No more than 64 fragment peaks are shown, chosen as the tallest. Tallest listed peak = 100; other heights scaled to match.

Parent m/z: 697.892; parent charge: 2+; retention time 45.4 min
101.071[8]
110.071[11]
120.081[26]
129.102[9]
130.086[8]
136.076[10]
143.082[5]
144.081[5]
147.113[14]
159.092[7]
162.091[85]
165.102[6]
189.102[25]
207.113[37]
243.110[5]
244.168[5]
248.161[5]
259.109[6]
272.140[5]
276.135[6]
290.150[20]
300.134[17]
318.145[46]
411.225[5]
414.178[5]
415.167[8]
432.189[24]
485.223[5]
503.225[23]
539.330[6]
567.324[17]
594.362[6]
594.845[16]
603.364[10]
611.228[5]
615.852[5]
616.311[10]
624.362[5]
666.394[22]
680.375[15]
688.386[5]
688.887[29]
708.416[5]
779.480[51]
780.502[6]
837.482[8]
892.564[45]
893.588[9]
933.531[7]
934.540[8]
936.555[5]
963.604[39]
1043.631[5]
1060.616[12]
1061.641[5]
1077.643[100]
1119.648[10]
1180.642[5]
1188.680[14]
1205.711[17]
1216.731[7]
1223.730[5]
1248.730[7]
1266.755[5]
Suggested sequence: (+42.01)-FQNALLVRYTK - 0.99
Mods: acetylation on the N-terminus
Elemental formula: C65H103N17O17
Protein match: Albumin (ALB, P02768)
Residues: 427-437
Measured neutral mass: 1393.769 Da
Ions assigned: 147.113 = y1+, 248.161 = y2+, 411.225 = y3+, 567.324 = y4+, 666.394 = y5+, 779.480 = y6+, 892.564 = y7+, 963.604 = y8+, 1077.643 = y9+, 539.330 = y9++, 1205.711 = y10+, 318.145 = b2+, 432.189 = b3+, 503.225 = b4+, 616.311 = b5+, 129.102 = y1-H2O+, 130.086 = y1-NH3+, 1060.616 = y9-NH3+, 1188.680 = y10-NH3+, 594.845 = y10-NH3++, 300.134 = b2-H2O+, 414.178 = b3-H2O+, 415.167 = b3-NH3+, 162.091 = a1+, 290.150 = a2+, 688.887 = precursor-H2O++, 243.110 = int. QN, 101.071 = immonium Q, 120.081 = immonium F, 136.076 = immonium Y

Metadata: The sample was taken from Homo sapiens. The sample was digested using trypsin. The peptide ions were fragmented by HCD.